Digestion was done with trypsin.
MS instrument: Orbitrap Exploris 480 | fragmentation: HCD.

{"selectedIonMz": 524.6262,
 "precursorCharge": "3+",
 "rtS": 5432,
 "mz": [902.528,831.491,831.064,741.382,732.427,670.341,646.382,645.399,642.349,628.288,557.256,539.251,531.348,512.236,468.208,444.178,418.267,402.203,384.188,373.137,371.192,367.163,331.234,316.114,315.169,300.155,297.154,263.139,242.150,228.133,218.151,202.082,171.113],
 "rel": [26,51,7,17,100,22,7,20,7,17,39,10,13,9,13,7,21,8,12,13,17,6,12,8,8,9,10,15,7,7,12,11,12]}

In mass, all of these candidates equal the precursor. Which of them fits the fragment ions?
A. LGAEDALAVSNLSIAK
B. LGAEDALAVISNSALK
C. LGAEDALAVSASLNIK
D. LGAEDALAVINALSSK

A = LGAEDALAVSNLSIAK. Matches (b and y ions) = 14 for A, 11 for B, 10 for C and 9 for D.

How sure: 99%
Fragment annotation: 171.113 b2; 202.082 SN internal; 218.151 y2; 228.133 NL internal; 242.150 b3; 297.154 SNL-18 internal; 300.155 DAL internal; 315.169 SNL internal; 316.114 AED internal; 331.234 y3; 371.192 b4; 373.137 GAED internal; 418.267 y4; 468.208 b5-18; 531.348 y5; 539.251 b6-18; 557.256 b6; 642.349 a7; 645.399 y6; 670.341 b7; 732.427 y7; 741.382 b8; 831.491 y8; 902.528 y9